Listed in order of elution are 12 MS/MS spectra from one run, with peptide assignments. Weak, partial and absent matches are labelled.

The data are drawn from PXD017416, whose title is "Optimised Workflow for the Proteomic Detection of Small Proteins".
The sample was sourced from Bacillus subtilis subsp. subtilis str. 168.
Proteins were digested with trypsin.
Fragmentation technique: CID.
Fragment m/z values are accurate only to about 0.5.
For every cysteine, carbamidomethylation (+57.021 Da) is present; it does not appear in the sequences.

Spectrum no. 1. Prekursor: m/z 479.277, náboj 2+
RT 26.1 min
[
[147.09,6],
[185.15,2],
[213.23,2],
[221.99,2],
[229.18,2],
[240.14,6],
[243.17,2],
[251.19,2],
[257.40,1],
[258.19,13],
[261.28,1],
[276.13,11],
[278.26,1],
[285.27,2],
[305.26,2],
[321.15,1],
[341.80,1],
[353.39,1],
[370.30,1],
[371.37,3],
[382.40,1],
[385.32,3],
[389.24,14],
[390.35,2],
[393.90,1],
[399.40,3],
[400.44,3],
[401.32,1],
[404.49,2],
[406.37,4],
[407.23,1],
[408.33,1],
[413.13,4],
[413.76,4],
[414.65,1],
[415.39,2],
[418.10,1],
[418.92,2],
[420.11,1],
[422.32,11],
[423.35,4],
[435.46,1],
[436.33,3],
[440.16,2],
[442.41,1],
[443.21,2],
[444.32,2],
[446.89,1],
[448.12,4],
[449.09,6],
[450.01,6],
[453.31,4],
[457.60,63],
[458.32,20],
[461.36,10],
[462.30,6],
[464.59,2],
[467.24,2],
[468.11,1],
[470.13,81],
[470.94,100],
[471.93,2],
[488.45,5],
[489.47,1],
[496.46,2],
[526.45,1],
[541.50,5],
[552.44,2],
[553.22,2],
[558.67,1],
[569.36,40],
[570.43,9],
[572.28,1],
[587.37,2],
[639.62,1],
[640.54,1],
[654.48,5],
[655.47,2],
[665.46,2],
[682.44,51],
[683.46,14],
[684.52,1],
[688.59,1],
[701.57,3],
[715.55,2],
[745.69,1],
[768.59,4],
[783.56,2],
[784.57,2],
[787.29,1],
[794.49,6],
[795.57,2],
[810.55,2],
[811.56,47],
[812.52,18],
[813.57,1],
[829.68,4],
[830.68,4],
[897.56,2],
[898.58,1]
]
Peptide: (carb)-GRNVVLEK
ID confidence: 85%
Could also be: none
Modifications: carbamylation on the N-terminus | Formula: C40H72N14O13 | From protein: Chaperonin GroEL (groEL, P28598) | Residues the ladder does not order: G1-R2
Ions assigned:
147.09 → y1
240.14 → b2-NH3
258.19 → y2-H2O
276.13 → y2
389.24 → y3
390.35 → y3 13C
453.31 → b4-NH3
488.45 → y4
489.47 → y4 13C
569.36 → b5
570.43 → b5 13C
587.37 → y5
665.46 → b6-NH3
682.44 → b6
701.57 → y6
794.49 → b7-NH3
795.57 → b7-NH3 13C
811.56 → b7
812.52 → b7 13C

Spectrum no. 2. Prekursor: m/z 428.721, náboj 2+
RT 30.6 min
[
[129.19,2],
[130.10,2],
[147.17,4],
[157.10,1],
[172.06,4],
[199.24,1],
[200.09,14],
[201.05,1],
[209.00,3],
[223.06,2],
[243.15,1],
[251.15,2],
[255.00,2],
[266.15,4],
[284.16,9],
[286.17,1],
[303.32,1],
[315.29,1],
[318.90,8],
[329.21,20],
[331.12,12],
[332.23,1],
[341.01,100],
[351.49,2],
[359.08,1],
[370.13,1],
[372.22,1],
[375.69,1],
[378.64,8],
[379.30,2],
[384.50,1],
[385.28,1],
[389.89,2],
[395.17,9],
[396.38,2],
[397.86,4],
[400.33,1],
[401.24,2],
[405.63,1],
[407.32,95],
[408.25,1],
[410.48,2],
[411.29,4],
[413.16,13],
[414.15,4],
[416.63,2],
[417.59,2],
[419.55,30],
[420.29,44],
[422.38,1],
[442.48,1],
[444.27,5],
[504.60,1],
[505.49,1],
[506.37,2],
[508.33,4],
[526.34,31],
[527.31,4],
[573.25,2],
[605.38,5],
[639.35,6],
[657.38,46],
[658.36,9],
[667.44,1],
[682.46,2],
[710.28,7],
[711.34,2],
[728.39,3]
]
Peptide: (carb)-GVMIEHK
ID confidence: 85%
Could also be: none
Modifications: carbamylation on the N-terminus | Formula: C36H61N11O11S | From protein: Surfactin synthase subunit 2 (srfAB, Q04747) | Residues the ladder does not order: G1-V2
Ions assigned:
147.17 → y1
172.06 → a2
200.09 → b2
266.15 → y2-H2O
284.16 → y2
329.21 → y5^2+
331.12 → b3
395.17 → y3-H2O
413.16 → y3
414.15 → y3 13C
419.55 → precursor-H2O^2+
444.27 → b4
508.33 → y4-H2O
526.34 → y4
527.31 → y4 13C
573.25 → b5
639.35 → y5-H2O
657.38 → y5
658.36 → y5 13C
710.28 → b6
711.34 → b6 13C

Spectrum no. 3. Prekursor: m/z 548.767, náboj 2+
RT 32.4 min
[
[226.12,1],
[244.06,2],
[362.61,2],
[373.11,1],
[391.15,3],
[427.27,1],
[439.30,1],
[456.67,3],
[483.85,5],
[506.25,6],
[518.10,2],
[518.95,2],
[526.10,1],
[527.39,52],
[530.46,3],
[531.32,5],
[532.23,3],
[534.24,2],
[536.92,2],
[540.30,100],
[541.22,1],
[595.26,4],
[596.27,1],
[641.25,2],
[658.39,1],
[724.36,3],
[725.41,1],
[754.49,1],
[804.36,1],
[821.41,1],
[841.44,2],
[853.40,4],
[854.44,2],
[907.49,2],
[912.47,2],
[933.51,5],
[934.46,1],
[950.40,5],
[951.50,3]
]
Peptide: (carb)-SIEERYEK
ID confidence: 90%
Could also be: none
Modifications: carbamylation on the N-terminus | Formula: C46H73N13O18 | From protein: Peptide chain release factor 1 (prfA, P45872) | Residues the ladder does not order: R5-E7
Ions assigned:
362.61 → y5^2+
483.85 → y7^2+
595.26 → y4
596.27 → y4 13C
724.36 → y5
725.41 → y5 13C
853.40 → y6
854.44 → y6 13C
933.51 → b7-NH3
934.46 → b7-NH3 13C
950.40 → b7
951.50 → b7 13C

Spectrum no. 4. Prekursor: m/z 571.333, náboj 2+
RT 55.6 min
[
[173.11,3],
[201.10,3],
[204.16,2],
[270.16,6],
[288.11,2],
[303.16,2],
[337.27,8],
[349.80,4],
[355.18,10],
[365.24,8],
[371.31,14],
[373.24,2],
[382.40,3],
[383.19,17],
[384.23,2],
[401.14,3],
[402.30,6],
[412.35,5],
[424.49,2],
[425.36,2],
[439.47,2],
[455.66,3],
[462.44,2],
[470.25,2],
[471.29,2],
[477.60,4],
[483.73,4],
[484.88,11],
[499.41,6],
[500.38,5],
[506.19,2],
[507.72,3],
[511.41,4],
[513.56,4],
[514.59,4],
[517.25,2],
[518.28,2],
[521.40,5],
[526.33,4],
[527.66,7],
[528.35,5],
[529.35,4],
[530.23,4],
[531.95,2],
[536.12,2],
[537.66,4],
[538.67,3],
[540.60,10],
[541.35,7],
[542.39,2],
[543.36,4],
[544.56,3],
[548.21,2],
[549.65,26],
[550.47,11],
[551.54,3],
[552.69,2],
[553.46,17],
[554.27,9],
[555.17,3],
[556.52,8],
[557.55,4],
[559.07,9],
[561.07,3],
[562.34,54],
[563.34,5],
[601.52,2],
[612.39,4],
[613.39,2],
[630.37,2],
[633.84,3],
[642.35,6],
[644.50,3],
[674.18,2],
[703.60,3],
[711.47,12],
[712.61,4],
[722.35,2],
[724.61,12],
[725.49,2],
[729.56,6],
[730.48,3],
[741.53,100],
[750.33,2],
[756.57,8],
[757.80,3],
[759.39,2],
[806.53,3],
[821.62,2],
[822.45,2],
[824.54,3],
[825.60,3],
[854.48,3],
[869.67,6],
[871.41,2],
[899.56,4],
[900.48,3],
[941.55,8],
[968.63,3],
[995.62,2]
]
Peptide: unassigned

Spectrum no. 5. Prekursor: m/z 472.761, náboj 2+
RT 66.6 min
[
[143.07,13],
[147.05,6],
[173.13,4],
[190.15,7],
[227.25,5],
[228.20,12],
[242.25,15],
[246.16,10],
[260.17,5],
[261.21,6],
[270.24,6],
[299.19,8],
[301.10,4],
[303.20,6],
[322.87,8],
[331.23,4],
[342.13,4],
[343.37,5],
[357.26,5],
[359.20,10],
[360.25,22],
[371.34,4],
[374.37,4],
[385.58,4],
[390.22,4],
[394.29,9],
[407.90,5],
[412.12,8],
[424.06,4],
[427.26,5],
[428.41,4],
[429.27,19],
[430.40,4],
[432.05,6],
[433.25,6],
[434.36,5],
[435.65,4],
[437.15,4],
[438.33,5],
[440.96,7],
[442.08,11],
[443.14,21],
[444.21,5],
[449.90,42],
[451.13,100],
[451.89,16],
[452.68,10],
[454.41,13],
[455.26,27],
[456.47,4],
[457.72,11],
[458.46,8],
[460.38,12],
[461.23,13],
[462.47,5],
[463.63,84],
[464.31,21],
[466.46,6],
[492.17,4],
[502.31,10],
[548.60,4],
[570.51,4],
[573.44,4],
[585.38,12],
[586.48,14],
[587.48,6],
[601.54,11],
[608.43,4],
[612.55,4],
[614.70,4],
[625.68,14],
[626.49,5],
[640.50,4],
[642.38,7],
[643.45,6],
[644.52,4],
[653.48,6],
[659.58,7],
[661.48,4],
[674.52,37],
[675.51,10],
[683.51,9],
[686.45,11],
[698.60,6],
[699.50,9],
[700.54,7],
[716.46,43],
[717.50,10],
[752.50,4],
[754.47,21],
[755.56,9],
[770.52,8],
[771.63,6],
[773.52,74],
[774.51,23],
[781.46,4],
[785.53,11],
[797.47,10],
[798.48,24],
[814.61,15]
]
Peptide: (carb)-SGGNLLGGVK
ID confidence: 90%
Could also be: none
Modifications: carbamylation on the N-terminus | Formula: C39H69N13O14 | From protein: Aryl-phospho-beta-D-glucosidase BglH (bglH, P40740) | Residues the ladder does not order: G2-N4
Ions assigned:
227.25 → b3-H2O
228.20 → y2-H2O
246.16 → y2
303.20 → y3
331.23 → a4
342.13 → b4-NH3
359.20 → b4
360.25 → y4
455.26 → b5-NH3
463.63 → precursor-H2O^2+
585.38 → b6
586.48 → y6
587.48 → y6 13C
642.38 → b7
683.51 → y7-NH3
699.50 → b8
781.46 → b9-NH3
797.47 → y9-NH3
798.48 → b9
814.61 → y9

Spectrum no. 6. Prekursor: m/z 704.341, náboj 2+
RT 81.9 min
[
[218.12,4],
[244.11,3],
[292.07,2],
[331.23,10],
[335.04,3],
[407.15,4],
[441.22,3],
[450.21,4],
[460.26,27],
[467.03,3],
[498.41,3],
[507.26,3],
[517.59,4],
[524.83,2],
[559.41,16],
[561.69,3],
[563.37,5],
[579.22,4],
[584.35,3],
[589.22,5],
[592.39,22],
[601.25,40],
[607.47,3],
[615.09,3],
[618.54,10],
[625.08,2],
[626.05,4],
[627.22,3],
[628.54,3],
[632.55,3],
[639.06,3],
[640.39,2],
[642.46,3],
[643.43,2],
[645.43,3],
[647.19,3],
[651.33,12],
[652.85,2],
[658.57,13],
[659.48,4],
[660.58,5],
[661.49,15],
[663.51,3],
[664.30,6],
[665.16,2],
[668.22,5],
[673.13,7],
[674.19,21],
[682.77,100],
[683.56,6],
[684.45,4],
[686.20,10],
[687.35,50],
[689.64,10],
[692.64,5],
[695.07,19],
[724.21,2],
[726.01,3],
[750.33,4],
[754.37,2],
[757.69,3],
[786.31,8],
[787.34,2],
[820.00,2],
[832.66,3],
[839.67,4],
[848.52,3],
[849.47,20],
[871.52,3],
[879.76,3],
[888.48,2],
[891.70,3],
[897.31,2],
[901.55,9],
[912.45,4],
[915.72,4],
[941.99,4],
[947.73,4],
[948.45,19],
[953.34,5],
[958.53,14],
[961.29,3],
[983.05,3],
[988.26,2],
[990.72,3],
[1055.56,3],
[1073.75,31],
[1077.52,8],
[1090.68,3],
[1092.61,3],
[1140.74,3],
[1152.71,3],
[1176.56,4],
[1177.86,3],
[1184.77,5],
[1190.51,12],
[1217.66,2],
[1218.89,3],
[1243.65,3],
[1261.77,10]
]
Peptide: (carb)-YQDGDQVVEIAK
ID confidence: 90%
Could also be: none
Modifications: carbamylation on the N-terminus | Formula: C60H94N16O23 | From protein: Uncharacterized protein YqjE (yqjE, P54542) | Residues the ladder does not order: none
Ions assigned:
218.12 → y2
331.23 → y3
335.04 → b2
450.21 → b3
460.26 → y4
507.26 → b4
559.41 → y5
592.39 → y11-H2O^2+
601.25 → y11^2+
640.39 → y6-H2O
658.57 → y6
659.48 → y6 13C
750.33 → b6
786.31 → y7
787.34 → y7 13C
849.47 → b7
901.55 → y8
948.45 → b8
958.53 → y9
1055.56 → y10-H2O
1073.75 → y10
1077.52 → b9
1190.51 → b10
1243.65 → b11-H2O
1261.77 → b11

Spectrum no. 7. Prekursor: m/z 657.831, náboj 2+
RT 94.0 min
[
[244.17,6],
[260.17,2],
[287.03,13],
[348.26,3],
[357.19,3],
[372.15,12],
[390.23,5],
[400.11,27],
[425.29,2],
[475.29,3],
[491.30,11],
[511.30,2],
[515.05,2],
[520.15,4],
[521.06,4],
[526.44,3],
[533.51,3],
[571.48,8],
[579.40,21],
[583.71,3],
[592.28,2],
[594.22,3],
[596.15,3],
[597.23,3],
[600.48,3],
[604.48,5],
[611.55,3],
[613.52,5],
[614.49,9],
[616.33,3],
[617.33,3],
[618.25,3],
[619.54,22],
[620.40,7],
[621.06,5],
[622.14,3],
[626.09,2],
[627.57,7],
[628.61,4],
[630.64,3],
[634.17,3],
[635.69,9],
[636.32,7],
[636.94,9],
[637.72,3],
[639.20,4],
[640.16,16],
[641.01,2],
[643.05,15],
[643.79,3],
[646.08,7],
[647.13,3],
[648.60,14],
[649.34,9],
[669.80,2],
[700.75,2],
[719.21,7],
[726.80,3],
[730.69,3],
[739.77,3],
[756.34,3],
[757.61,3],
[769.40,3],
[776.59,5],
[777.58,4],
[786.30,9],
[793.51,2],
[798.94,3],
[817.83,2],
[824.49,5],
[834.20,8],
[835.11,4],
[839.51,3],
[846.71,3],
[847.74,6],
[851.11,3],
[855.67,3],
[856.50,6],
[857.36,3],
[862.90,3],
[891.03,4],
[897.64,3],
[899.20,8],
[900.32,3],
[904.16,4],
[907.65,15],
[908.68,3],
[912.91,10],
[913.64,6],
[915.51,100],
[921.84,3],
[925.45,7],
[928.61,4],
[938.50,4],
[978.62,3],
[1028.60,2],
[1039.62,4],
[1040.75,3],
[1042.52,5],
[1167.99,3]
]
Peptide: (carb)-GADIPVDITDQK
ID confidence: 85%
Could also be: none
Modifications: carbamylation on the N-terminus | Formula: C55H91N15O22 | From protein: Bifunctional protein PyrR (pyrR, P39765) | Residues the ladder does not order: G1-D3, P5-V6, D7-I8, D10-K12
Ions assigned:
287.03 → b3
372.15 → a4 or y3-H2O
390.23 → y3
400.11 → b4
491.30 → y4
596.15 → b6
648.60 → precursor-H2O^2+
719.21 → y6
824.49 → b8
915.51 → y8
925.45 → b9
1028.60 → y9

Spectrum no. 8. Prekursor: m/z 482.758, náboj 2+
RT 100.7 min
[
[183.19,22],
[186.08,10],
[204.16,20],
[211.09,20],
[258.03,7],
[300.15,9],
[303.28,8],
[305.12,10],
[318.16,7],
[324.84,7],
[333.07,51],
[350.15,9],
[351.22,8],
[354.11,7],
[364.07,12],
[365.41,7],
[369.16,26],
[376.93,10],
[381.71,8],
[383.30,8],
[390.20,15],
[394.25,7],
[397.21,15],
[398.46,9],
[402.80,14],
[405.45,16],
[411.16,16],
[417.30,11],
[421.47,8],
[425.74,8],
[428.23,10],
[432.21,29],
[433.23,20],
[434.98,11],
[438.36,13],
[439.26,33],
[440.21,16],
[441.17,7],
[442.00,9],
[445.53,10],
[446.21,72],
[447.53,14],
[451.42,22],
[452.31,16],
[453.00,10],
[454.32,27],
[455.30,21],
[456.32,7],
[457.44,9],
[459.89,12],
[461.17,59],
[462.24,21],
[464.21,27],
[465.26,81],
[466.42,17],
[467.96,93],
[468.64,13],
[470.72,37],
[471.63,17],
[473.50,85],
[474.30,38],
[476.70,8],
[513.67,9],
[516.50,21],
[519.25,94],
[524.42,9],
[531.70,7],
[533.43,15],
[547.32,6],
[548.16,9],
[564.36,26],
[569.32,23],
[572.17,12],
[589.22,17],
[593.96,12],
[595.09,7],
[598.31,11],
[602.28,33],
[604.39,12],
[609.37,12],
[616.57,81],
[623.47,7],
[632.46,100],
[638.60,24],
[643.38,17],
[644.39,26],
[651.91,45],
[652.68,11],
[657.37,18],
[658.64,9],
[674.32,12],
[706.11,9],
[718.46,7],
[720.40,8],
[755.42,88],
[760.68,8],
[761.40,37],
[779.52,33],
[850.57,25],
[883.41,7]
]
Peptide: (carb)-AAFLSEVGK
ID confidence: 90%
Could also be: none
Modifications: carbamylation on the N-terminus | Formula: C43H69N11O14 | From protein: Vegetative catalase (katA, P26901) | Residues the ladder does not order: G8-K9
Ions assigned:
186.08 → b2
204.16 → y2
303.28 → y3
305.12 → a3
333.07 → b3
425.74 → y8^2+
428.23 → b4-H2O
432.21 → y4
446.21 → b4
473.50 → precursor-H2O^2+
519.25 → y5
632.46 → y6
644.39 → b6-H2O
761.40 → b7
779.52 → y7
850.57 → y8

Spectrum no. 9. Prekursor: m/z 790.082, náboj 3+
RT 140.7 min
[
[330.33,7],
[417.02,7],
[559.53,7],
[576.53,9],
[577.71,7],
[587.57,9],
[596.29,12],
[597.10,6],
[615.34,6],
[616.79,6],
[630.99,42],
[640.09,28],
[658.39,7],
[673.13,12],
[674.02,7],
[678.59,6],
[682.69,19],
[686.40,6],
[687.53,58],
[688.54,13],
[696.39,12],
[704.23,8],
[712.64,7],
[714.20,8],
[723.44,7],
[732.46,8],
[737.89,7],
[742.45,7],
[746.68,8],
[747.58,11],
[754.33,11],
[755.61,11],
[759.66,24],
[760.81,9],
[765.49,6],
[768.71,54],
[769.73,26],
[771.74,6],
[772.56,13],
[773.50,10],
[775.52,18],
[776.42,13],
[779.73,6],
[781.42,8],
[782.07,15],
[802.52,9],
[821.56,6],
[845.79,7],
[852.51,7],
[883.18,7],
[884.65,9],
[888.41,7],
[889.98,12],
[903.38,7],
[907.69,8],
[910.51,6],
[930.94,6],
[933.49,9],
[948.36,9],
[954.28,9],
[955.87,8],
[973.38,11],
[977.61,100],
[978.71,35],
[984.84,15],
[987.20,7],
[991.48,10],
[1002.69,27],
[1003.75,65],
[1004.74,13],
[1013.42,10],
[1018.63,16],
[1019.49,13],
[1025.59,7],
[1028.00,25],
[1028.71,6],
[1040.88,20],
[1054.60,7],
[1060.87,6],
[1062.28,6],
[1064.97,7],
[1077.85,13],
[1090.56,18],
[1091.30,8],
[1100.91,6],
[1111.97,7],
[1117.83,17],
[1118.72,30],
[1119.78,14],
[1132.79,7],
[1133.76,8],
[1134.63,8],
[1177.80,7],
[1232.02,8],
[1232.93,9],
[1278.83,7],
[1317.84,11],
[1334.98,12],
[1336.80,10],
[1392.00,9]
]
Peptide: (carb)-TAVSFFRTTHSIPDSYGIVVK
ID confidence: 75%
Could also be: none
Ions assigned:
596.29 → b10^2+
630.99 → b11-H2O^2+
640.09 → b11^2+
687.53 → b12-H2O^2+
696.39 → b6 or b12^2+
765.49 → y7
802.52 → b14^2+
852.51 → b7
910.51 → y16^2+
955.87 → b17^2+
977.61 → y9
978.71 → y9 13C
1003.75 → b18-H2O^2+
1028.00 → y18^2+
1054.60 → b9
1062.28 → b19^2+
1090.56 → y10
1177.80 → y11

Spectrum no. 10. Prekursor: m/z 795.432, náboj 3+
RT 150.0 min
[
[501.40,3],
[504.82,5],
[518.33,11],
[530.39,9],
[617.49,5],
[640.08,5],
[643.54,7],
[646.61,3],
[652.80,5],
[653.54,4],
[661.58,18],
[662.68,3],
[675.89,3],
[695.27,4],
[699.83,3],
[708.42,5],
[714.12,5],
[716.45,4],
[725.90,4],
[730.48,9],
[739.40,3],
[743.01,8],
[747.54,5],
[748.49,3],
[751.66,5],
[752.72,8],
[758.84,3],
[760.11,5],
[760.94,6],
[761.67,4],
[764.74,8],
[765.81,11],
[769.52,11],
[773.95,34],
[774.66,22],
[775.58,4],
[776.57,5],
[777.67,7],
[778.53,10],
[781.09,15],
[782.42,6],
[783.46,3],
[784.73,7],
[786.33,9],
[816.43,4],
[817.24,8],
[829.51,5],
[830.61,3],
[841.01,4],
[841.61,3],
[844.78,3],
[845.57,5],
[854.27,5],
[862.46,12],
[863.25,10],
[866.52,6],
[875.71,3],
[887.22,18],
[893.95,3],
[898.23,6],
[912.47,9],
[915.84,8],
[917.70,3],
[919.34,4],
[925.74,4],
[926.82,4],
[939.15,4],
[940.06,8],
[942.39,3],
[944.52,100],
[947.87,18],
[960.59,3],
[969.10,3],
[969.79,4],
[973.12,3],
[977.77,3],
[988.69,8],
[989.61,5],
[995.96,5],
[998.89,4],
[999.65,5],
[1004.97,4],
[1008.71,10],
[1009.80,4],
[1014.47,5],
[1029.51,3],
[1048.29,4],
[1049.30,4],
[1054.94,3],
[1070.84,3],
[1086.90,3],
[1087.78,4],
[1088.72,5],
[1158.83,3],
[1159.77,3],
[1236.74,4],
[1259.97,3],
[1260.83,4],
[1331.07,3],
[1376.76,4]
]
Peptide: EFTIGLSVSTLNNPFFVSLK(carb)K
ID confidence: 50%
Could also be: EFTIGLSVSTLNNPFFVSLKK(carb) - 5%
These differ only in where the modification sits.
Ions assigned for the leading candidate:
518.33 → y4 or b10^2+
530.39 → b5-H2O
617.49 → y5
661.58 → b6
662.68 → b6 13C
730.48 → b7-H2O
764.74 → y6
769.52 → y13^2+
862.46 → y15^2+
947.87 → y17^2+
1008.71 → y8
1009.80 → y8 13C
1236.74 → y10
1376.76 → b13

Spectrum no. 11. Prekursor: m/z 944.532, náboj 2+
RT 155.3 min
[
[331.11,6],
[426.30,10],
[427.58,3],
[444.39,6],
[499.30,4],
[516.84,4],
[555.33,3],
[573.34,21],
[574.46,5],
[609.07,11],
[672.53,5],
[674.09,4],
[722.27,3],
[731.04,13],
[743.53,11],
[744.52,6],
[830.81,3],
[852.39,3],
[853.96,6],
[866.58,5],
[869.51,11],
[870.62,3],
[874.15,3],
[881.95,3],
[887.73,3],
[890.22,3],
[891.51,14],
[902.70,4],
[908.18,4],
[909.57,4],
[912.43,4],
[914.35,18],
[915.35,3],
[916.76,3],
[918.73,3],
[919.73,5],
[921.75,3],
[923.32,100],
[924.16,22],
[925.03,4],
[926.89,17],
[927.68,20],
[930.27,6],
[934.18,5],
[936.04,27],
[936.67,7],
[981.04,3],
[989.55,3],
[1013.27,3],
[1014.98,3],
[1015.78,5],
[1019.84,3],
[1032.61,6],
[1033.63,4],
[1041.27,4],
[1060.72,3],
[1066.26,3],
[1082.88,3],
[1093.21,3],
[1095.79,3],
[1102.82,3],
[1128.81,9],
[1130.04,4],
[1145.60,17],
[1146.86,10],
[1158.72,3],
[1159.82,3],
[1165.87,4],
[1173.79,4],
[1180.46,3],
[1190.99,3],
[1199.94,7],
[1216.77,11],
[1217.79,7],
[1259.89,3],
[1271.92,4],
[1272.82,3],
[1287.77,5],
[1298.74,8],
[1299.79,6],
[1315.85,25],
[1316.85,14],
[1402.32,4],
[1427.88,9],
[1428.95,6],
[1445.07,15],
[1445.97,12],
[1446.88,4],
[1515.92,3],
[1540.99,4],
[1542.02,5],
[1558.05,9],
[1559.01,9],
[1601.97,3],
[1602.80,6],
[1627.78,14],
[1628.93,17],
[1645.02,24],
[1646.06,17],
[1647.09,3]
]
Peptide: (carb)-AALEALTRYLAVELSPK
ID confidence: 85%
Could also be: none
Modifications: carbamylation on the N-terminus | Formula: C85H142N22O26 | From protein: Enoyl-[acyl-carrier-protein] reductase [NADPH] FabL (fabL, P71079) | Residues the ladder does not order: A1-E4, L6-R8, P16-K17
Ions assigned:
426.30 → y4-H2O or b8-H2O^2+
444.39 → y4
499.30 → b5
555.33 → y5-H2O
573.34 → y5
574.46 → y5 13C
609.07 → b11^2+
672.53 → y6
731.04 → y13^2+
743.53 → y7
744.52 → y7 13C
869.51 → b8
870.62 → b8 13C
1032.61 → b9
1033.63 → b9 13C
1145.60 → b10
1158.72 → y10-NH3
1216.77 → b11
1217.79 → b11 13C
1259.89 → y11-NH3
1298.74 → b12-NH3
1299.79 → b12-NH3 13C
1315.85 → b12
1316.85 → b12 13C
1427.88 → b13-NH3
1428.95 → b13-NH3 13C
1540.99 → b14-NH3
1558.05 → b14
1559.01 → b14 13C
1645.02 → b15
1646.06 → b15 13C

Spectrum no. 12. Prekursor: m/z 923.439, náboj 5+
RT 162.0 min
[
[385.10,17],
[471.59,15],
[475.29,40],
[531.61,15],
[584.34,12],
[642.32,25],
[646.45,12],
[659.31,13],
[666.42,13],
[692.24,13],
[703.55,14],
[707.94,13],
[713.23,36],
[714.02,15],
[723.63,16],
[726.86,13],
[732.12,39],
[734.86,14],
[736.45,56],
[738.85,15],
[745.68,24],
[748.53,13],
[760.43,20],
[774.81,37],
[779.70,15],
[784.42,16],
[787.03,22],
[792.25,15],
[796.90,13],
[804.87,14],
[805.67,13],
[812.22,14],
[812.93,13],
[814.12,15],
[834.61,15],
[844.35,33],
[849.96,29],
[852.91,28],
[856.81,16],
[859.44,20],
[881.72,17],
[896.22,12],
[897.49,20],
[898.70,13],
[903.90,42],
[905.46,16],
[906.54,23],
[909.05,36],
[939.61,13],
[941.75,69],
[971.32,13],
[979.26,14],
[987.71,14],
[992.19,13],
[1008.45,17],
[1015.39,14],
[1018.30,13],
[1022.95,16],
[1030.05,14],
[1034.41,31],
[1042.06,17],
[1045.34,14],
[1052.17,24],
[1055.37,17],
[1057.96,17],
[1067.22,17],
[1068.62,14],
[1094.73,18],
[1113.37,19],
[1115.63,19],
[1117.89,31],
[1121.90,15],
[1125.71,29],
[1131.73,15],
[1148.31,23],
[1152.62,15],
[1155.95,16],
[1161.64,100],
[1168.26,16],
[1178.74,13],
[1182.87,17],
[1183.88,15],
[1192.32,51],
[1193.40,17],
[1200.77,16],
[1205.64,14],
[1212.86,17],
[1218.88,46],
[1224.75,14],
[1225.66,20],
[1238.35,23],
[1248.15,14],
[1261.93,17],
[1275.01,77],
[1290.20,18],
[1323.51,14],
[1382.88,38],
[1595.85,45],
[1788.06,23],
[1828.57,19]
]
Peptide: none found